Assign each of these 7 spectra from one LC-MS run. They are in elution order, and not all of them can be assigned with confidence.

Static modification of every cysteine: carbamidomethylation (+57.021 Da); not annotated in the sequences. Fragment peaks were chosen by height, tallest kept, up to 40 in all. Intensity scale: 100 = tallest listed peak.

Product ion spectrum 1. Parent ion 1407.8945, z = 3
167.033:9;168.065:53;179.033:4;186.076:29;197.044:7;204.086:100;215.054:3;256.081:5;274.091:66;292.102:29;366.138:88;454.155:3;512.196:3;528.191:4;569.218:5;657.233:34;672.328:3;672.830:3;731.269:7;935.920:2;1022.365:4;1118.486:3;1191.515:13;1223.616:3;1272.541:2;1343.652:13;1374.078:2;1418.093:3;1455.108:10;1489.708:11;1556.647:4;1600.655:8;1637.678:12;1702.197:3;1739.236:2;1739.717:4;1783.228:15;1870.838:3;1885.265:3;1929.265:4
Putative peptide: none found
Neutral mass: 4220.662 Da

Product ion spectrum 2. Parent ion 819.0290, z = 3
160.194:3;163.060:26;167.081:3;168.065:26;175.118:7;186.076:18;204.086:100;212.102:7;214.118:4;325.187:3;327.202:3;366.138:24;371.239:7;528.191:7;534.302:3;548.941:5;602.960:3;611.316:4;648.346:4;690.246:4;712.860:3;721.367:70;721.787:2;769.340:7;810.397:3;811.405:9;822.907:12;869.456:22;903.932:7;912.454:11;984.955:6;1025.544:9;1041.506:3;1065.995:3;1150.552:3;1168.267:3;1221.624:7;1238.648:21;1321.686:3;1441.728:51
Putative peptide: VNITYNYPVR plus an N-glycan near 1216 Da; its composition is open (high)
Neutral mass: 2454.065 Da
Annotation: 175.118 is y1, 371.239 is y3, 534.302 is y4, 648.346 is y5, 811.405 is y6, 912.454 is y7, 1025.544 is y8, 214.118 is b2, 327.202 is b3, 168.065 is HexNAc-2H2O oxonium, 186.076 is HexNAc-H2O oxonium, 204.086 is HexNAc oxonium, 366.138 is HexHexNAc oxonium, 528.191 is Hex2HexNAc oxonium, 548.941 is Y2³⁺, 602.960 is Y3³⁺, 721.367 is Y1²⁺, 822.907 is Y2²⁺, 903.932 is Y3²⁺, 984.955 is Y4²⁺, 1065.995 is Y5²⁺, 1238.648 is Y0, 1441.728 is Y1

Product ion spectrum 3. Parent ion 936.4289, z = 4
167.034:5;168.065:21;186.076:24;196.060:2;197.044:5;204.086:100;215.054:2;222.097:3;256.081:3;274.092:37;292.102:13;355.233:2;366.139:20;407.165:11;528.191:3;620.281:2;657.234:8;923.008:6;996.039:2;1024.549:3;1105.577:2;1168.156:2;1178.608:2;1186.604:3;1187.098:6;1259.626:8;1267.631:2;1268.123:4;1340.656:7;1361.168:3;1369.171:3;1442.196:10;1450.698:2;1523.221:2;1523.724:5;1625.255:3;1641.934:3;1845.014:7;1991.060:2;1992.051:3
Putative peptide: unknown
Neutral mass: 3741.686 Da

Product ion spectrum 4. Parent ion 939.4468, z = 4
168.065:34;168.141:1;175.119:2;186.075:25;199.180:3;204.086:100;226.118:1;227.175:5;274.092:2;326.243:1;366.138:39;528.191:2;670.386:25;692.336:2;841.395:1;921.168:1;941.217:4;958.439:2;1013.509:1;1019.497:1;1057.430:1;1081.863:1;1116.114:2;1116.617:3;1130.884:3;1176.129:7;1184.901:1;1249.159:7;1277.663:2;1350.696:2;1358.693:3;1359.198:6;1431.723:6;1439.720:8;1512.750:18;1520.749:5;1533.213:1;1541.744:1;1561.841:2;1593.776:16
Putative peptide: IIVPLNNREN(HexNAc4Hex4Fuc1)ISDPTSPLR (high)
Neutral mass: 3753.758 Da
Annotation: 175.119 is y1, 670.386 is y6, 227.175 is b2, 326.243 is b3, 199.180 is a2, 168.065 is HexNAc-2H2O oxonium, 186.075 is HexNAc-H2O oxonium, 204.086 is HexNAc oxonium, 366.138 is HexHexNAc oxonium, 528.191 is Hex2HexNAc oxonium, 1176.129 is Y1²⁺, 1249.159 is Y1+Fuc²⁺, 1277.663 is Y2²⁺, 1350.696 is Y2+Fuc²⁺, 1358.693 is Y3²⁺, 1439.720 is Y4²⁺, 1520.749 is Y5²⁺, 1359.198 is Y3²⁺ isotope

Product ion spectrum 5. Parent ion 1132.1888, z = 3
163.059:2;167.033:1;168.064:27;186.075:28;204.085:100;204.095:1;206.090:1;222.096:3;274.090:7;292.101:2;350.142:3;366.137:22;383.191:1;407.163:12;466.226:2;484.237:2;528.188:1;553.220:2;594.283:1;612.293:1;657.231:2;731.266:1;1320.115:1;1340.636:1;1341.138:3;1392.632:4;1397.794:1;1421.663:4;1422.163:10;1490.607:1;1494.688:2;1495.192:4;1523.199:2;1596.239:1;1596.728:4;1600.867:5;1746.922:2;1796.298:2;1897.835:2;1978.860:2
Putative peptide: not identified
Neutral mass: 3393.545 Da

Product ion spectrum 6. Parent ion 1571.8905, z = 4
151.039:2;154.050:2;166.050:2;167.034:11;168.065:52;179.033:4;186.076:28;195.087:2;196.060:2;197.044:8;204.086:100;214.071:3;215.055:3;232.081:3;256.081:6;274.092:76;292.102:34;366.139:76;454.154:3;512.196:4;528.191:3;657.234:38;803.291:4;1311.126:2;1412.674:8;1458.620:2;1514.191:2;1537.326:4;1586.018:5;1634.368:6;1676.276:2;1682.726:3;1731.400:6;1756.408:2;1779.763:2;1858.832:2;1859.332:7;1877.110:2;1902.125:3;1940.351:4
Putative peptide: no reliable match
Neutral mass: 6283.533 Da

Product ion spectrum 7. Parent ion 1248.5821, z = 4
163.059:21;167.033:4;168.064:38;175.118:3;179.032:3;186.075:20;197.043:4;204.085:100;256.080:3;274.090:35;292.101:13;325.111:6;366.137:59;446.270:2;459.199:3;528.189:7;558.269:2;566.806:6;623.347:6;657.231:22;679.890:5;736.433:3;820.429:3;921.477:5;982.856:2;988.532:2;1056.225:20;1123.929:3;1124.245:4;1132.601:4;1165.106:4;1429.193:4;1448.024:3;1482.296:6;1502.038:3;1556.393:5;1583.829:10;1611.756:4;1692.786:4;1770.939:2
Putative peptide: LSLHRPALEDLLLGSEANLTCTLTGLR with an N-glycan of about 2028 Da, composition not settled (high)
Neutral mass: 4990.299 Da
Annotation: 175.118 is y1, 446.270 is y4, 820.429 is y7, 921.477 is y8, 1132.601 is b10, 566.806 is b10²⁺, 623.347 is b11²⁺, 679.890 is b12²⁺, 736.433 is b13²⁺, 168.064 is HexNAc-2H2O oxonium, 186.075 is HexNAc-H2O oxonium, 204.085 is HexNAc oxonium, 274.090 is NeuAc-H2O oxonium, 292.101 is NeuAc oxonium, 366.137 is HexHexNAc oxonium, 528.189 is Hex2HexNAc oxonium, 657.231 is HexHexNAcNeuAc oxonium, 988.532 is Y0³⁺, 1056.225 is Y1³⁺, 1482.296 is Y0²⁺, 1583.829 is Y1²⁺

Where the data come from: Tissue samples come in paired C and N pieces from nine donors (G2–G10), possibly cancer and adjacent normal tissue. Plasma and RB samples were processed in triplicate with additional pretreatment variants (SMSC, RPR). Peptides were produced with trypsin as the protease. Spectra were acquired by HCD fragmentation.